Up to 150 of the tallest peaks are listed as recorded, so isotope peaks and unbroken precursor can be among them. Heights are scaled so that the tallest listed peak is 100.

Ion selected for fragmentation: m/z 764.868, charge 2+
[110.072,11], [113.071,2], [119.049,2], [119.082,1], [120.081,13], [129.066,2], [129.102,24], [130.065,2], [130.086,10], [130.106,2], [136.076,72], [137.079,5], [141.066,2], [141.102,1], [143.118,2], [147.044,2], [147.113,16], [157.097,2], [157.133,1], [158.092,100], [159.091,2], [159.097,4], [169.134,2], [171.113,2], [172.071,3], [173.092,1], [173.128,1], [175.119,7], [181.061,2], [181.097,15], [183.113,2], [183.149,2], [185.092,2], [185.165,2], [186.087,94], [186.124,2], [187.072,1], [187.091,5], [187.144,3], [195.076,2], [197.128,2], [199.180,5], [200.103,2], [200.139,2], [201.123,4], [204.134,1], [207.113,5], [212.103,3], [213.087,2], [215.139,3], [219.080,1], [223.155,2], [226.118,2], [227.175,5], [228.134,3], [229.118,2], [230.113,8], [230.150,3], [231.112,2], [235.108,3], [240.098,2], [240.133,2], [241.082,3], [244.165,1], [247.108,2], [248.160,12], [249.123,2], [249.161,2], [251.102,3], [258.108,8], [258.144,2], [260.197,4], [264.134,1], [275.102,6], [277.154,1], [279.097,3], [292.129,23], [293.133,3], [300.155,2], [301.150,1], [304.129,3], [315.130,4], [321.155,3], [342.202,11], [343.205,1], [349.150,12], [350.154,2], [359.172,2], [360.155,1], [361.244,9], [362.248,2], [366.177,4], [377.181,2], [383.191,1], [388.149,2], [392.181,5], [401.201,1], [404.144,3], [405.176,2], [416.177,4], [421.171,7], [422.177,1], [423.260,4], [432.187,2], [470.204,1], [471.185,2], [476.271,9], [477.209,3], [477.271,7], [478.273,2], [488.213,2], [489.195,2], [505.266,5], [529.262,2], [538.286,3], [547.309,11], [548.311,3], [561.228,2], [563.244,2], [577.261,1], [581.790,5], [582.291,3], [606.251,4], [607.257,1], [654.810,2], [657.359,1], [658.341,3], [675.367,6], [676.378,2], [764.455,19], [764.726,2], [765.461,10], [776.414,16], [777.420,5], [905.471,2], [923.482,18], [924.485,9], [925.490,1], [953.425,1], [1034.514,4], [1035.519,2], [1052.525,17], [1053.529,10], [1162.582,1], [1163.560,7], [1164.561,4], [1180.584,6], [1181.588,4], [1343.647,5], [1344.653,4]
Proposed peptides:
* [Carbamidomethyl]-GAYQEFTQADLTK, moderate, 75%
Matched peaks: 120.081 imm. F, 129.102 y1-H2O, 130.086 y1-NH3, 130.106 y1-H2O M+1, 136.076 imm. Y, 137.079 imm. Y M+1, 147.113 y1, 158.092 a2, 159.097 a2 M+1, 186.087 b2, 187.072 int. AD, 187.091 b2 M+1, 187.144 int. LT-CO, 197.128 int. LT-H2O, 200.103 int. QA, 201.123 int. DL-CO, 207.113 int. AY-CO, 212.103 int. TQ-H2O, 215.139 int. LT, 229.118 int. DL, 230.113 int. TQ, 230.150 y2-H2O, 231.112 int. FT-H2O, 235.108 int. AY, 240.098 int. QE-H2O, 248.160 y2, 249.123 int. FT, 249.161 y2 M+1, 258.108 int. QE, 264.134 int. YQ-CO, 292.129 int. YQ, 293.133 int. YQ M+1, 300.155 int. ADL, 301.150 int. TQA, 315.130 int. QAD, 321.155 a3, 349.150 b3, 350.154 b3 M+1, 359.172 int. FTQ-H2O, 361.244 y3, 362.248 y3 M+1, 377.181 int. FTQ, 401.201 int. ADLT, 405.176 int. QEF, 416.177 int. TQAD, 421.171 int. YQE, 422.177 int. YQE M+1, 476.271 y4, 477.209 b4, 547.309 y5, 548.311 y5 M+1, 581.790 y10-H2O++, 582.291 y10-H2O++ M+1, 606.251 b5, 607.257 b5 M+1, 657.359 y6-H2O, 658.341 y6-NH3, 675.367 y6, 776.414 y7, 777.420 y7 M+1, 905.471 y8-H2O, 923.482 y8, 924.485 y8 M+1, 925.490 y8 M+2, 1034.514 y9-H2O, 1035.519 y9-H2O M+1, 1052.525 y9, 1053.529 y9 M+1, 1162.582 y10-H2O, 1163.560 y10-NH3, 1164.561 y10-NH3 M+1, 1180.584 y10, 1181.588 y10 M+1, 1343.647 y11, 1344.653 y11 M+1

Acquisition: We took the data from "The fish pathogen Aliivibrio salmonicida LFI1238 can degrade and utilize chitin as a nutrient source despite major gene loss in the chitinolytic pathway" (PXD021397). Origin (species): Aliivibrio salmonicida LFI1238. The protease here was trypsin. The spectra come from Q Exactive, and fragmentation was by HCD.